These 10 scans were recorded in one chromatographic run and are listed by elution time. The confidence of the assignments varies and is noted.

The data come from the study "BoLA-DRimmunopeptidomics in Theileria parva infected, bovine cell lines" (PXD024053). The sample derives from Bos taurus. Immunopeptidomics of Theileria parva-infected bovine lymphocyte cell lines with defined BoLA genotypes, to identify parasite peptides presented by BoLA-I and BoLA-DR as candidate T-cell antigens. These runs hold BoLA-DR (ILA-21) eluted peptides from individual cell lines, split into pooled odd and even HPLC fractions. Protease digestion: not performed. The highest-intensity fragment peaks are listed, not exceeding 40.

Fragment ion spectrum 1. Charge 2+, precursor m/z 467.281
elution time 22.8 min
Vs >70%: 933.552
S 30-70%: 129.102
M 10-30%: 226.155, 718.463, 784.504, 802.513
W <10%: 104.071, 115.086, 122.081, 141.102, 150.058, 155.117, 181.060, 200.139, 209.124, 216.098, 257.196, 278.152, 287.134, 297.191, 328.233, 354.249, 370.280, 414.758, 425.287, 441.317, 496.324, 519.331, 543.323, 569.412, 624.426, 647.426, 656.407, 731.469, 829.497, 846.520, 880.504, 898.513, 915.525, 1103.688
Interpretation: SQAKKIKM [0.99]
Modifications: none; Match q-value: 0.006; Protein's organism: Bos taurus; Residues whose order the peaks leave open: none
Identified fragments: y1 (150.058); b2 (216.098); y2 (278.152); b3 (287.134); AKK internal (328.233); KKI internal (370.280); AKKI internal (441.317); y4 (519.331); b5 (543.323); y5 (647.426); b6 (656.407); y6 (718.463); b7 (784.504); y7-NH3 (829.497); y7 (846.520); parent (933.552)

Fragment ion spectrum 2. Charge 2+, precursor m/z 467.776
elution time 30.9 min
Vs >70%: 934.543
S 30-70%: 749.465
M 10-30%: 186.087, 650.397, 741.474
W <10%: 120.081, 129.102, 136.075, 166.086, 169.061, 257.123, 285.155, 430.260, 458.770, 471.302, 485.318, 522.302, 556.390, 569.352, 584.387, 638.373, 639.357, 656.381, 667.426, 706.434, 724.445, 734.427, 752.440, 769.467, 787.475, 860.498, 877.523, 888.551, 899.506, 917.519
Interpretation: GQVKRSIF [0.99]
Modifications: none; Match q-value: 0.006; Protein's organism: Bos taurus; Residues whose order the peaks leave open: none
Identified fragments: imm F (120.081); y1 (166.086); b2-NH3 (169.061); b2 (186.087); b3 (285.155); y7-H2O 2+ (430.260); parent-H2O 2+ (458.770); VKRS internal (471.302); KRSI internal (485.318); y4 (522.302); b5 (569.352); b6-H2O (638.373); b6-NH3 (639.357); y5 (650.397); b6 (656.381); a7 (741.474); y6 (749.465); b7-NH3 (752.440); b7 (769.467); y7-NH3 (860.498); y7 (877.523); parent (934.543)

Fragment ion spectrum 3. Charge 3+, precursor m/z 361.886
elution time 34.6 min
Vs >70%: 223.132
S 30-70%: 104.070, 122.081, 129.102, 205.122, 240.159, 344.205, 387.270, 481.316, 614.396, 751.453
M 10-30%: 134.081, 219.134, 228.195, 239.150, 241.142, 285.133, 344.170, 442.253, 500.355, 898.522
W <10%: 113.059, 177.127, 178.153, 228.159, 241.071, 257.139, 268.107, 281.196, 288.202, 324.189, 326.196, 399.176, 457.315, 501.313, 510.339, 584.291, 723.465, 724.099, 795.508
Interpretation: GKFHNIVRL [0.99]
Modifications: none; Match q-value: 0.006; Protein's organism: Bos taurus; Residues whose order the peaks leave open: G1-K2, R8-L9
Identified fragments: y2 (288.202); y3 (387.270); y4 (500.355); b5 (584.291); y5 (614.396); y6 (751.453); y7 (898.522)

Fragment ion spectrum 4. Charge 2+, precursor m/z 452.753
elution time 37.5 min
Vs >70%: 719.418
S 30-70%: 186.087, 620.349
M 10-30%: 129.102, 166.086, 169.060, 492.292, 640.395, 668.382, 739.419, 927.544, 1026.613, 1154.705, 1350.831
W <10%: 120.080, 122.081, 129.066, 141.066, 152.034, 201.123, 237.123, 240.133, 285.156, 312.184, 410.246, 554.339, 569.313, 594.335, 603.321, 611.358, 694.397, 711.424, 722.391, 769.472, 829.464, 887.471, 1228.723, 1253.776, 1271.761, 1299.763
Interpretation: GQVQRVAF [0.98]
Modifications: none; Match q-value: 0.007; Protein's organism: Bos taurus; Residues whose order the peaks leave open: G1-Q2
Identified fragments: imm F (120.080); y1 (166.086); b2-NH3 (169.060); b2 (186.087); y2 (237.123); b3 (285.156); y4 (492.292); b5 (569.313); y5-NH3 (603.321); y5 (620.349); b6 (668.382); a7 (711.424); y6 (719.418); b7-NH3 (722.391); b7 (739.419)

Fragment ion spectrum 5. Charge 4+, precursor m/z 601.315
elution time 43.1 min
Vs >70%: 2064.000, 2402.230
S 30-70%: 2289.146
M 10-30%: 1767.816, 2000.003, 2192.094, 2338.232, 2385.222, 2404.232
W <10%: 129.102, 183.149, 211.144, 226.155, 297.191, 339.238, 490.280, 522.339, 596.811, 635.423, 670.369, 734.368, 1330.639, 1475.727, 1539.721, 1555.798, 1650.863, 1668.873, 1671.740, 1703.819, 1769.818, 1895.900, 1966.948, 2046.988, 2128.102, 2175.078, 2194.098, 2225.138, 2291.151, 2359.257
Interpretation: LPKPAKPMSQMRMATPM[Oxidation]LMRA [0.85]
Modifications: oxidation on M17; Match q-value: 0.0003; Residues whose order the peaks leave open: P7-M8, S9-T15, P16-M17, L18-A21
Identified fragments: a2 (183.149); b2 (211.144); PK internal (226.155); KPA internal (297.191); b3 (339.238); y4 (490.280); PKPAK internal (522.339); parent-H2O 4+ (596.811); b6 (635.423); y6-CH4SO (670.369); y6 (734.368); y13-CH4SO (1475.727); y13 (1539.721); b15-H2O (1650.863); b15 (1668.873); y15-CH4SO (1703.819); y15 (1767.816); y16 (1895.900); y17 (1966.948); y18-CH4SO (2000.003); y18-NH3 (2046.988); y18 (2064.000); y19-CH4SO (2128.102); y19-NH3 (2175.078); y19 (2192.094); y20-CH4SO (2225.138); y20 (2289.146); parent (2402.230)

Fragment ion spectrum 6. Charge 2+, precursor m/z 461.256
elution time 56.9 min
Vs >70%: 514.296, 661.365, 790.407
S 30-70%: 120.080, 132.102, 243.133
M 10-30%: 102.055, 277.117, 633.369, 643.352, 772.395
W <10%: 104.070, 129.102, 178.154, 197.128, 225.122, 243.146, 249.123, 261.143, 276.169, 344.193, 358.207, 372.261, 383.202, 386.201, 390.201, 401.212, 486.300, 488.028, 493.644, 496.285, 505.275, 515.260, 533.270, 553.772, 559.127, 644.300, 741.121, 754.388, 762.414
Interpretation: KGGTGLFEL [0.95]
Modifications: none; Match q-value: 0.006; Protein's organism: Bos taurus; Residues whose order the peaks leave open: K1-G3
Identified fragments: imm E (102.055); imm F (120.080); y1 (132.102); y2-H2O (243.133); b3 (243.146); FE-CO internal (249.123); y2 (261.143); FE internal (277.117); b4 (344.193); b5-H2O (383.202); y3-H2O (390.201); b5 (401.212); a6 (486.300); b6-H2O (496.285); b6 (514.296); a7 (633.369); b7-H2O (643.352); b7 (661.365); a8 (762.414); b8-H2O (772.395); b8 (790.407)

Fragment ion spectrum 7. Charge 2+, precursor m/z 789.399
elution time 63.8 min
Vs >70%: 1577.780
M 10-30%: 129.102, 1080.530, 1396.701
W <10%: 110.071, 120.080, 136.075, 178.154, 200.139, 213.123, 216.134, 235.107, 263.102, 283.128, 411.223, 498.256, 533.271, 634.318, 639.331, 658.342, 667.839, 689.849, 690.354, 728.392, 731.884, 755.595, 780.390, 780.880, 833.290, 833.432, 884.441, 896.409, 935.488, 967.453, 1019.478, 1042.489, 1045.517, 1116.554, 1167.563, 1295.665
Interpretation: HTIGIGDSIADSKTY [0.85]
Modifications: none; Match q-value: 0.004; Protein's organism: Bos taurus; Residues whose order the peaks leave open: H1-D7, S8-D11
Identified fragments: imm H (110.071); imm Y (136.075); y2 (283.128); y3 (411.223); y4 (498.256); b13-H2O 2+ (639.331); b14-H2O 2+ (689.849); parent-H2O 2+ (780.390); parent-NH3 2+ (780.880); y8 (884.441); b11 (1080.530); b12 (1167.563); b13 (1295.665); b14 (1396.701); parent (1577.780)

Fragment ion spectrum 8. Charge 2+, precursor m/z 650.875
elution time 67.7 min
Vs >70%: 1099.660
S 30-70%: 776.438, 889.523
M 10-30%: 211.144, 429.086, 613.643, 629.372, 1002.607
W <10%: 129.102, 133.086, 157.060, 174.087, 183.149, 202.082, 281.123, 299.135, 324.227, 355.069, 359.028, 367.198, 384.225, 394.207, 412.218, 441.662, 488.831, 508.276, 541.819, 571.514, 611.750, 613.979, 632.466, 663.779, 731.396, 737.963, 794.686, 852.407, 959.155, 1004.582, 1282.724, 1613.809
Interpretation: NSPLLFGRLNGL [0.90]
Modifications: none; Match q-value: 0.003; Protein's organism: Bos taurus; Residues whose order the peaks leave open: N1-S2, G7-L12
Identified fragments: a2 (174.087); PL-CO internal (183.149); b2 (202.082); PL internal (211.144); b3-H2O (281.123); b3 (299.135); PLL internal (324.227); a4 (384.225); b4-H2O (394.207); b4 (412.218); b5-NH3 (508.276); y10-NH3 2+ (541.819); y6 (629.372); y7 (776.438); y8 (889.523); y9 (1002.607); y10 (1099.660)

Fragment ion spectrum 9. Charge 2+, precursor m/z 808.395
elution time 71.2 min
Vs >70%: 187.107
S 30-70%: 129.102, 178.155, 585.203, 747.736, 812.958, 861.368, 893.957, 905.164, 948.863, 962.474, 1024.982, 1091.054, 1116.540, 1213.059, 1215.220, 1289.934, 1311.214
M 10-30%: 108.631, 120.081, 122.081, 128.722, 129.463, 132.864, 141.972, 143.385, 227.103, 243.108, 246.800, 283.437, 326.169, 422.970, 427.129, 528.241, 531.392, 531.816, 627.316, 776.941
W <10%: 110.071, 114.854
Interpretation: PEVMVAFQDVAQNPA [0.75]
Identified fragments: imm F (120.081); y2 (187.107); b2 (227.103); b3 (326.169); b6 (627.316); b10 (1116.540)

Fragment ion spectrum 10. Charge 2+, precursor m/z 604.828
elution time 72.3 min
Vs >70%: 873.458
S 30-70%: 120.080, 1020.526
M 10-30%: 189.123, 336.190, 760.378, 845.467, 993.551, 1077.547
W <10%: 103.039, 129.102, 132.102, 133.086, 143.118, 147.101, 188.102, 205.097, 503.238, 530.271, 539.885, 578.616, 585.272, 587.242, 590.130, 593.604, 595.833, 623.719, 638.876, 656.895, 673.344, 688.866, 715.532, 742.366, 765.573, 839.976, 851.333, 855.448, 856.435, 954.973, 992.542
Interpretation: NTMRLGSIFGL [0.98]
Modifications: none; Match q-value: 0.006; Protein's organism: Bos taurus; Residues whose order the peaks leave open: N1-T2, M3-R4, L5-G6
Identified fragments: imm F (120.080); y1 (132.102); a2 (188.102); y2 (189.123); FG internal (205.097); y3 (336.190); b4 (503.238); b10-H2O 2+ (530.271); b6 (673.344); b7-H2O (742.366); b7 (760.378); a8 (845.467); b8-H2O (855.448); b8-NH3 (856.435); b8 (873.458); y9 (993.551); b9 (1020.526); b10 (1077.547)